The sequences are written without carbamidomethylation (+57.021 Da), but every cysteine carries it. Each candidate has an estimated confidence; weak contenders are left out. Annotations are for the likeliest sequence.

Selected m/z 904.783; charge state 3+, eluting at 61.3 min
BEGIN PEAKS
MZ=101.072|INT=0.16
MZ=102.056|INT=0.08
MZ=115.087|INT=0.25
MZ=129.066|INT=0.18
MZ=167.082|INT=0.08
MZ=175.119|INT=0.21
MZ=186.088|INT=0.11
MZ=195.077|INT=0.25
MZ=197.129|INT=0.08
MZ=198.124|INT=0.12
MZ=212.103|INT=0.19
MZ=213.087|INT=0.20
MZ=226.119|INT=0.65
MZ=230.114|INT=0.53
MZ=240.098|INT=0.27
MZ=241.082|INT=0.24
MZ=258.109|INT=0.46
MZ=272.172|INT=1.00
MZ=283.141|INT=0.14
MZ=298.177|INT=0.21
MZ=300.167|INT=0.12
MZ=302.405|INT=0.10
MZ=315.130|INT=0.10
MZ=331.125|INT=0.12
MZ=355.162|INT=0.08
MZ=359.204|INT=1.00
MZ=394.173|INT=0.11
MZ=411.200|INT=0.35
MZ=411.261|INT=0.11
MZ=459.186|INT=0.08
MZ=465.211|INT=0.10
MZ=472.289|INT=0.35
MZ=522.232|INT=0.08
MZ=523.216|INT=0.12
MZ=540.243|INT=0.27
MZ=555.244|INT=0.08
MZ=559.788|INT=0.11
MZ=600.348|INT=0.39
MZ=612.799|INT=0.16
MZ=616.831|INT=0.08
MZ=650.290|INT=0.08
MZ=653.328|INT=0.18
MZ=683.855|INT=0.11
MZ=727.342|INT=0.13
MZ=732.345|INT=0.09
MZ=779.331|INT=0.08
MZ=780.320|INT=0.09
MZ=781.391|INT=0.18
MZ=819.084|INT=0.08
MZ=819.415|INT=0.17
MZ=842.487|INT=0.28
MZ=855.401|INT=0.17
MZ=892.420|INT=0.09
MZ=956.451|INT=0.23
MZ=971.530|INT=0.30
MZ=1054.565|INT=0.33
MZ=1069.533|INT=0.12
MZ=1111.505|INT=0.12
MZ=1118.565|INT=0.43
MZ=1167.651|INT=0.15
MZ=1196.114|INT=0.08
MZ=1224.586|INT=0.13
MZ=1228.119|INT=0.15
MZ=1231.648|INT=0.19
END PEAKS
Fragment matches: 175.119 [y1 +R], 272.172 [y2 +P], 359.204 [y3 +S], 472.289 [y4 +L], 600.348 [y5 +Q], 842.487 [y6 +K(+114.04)], 971.530 [y7 +E], 1118.565 [y8 +M(+15.99)], 559.788 [y8^2], 1231.648 [y9 +I], 1228.119 [y20^2], 819.084 [y20^3], 258.109 [b2 +QE], 355.162 [b3 +P], 540.243 [b5 +QG], 1054.565 [y8-CH4SO], 1167.651 [y9-CH4SO], 1196.114 [y20-CH4SO^2], 240.098 [b2-H2O], 241.082 [b2-NH3], 465.211 [b4-H2O], 522.232 [b5-H2O], 523.216 [b5-NH3], 650.290 [b6-H2O], 779.331 [b7-H2O], 780.320 [b7-NH3], 892.420 [b8-H2O], 101.072 [a1], 230.114 [a2], 186.088 [internal QG], 198.124 [internal PQ-CO], 226.119 [internal PQ], 283.141 [internal PQG], 298.177 [internal LSP], 315.130 [internal GQE], 331.125 [internal SEN], 411.200 [internal PQGQ], 459.186 [internal QSEN], 653.328 [internal PQGQEI], 102.056 [E immonium], 819.415 [y20^3 13C]
Sequences that fit: {"QEPQGQEIQSENLIM(+15.99)EK(+114.04)QLSPR": "very high, 99%"}
Modifications: oxidation on M15 and a diglycine remnant of ubiquitin on K17
Elemental formula: C112H186N34O42S
Theoretical neutral mass: 2711.3185 Da
Explained intensity: 75%
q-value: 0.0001
Organism: Homo sapiens
Measured neutral mass: 2711.327 Da
Order not fixed by the main ion series: Q1-E2, Q4-G5, Q6-L13

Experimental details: The origin of the sample is Homo sapiens. Experimental condition: strain: U2OS; material: cells; treatment: MG132 (proteasome inhibitor); dose: 10 µM; time: 4 h; medium: DMEM with 10% fetal bovine serum; extract: diGly (K-ε-GG) antibody enrichment; fraction: pool P2. Proteins were proteolysed with trypsin. Note that the data were acquired on Q Exactive with HCD fragmentation.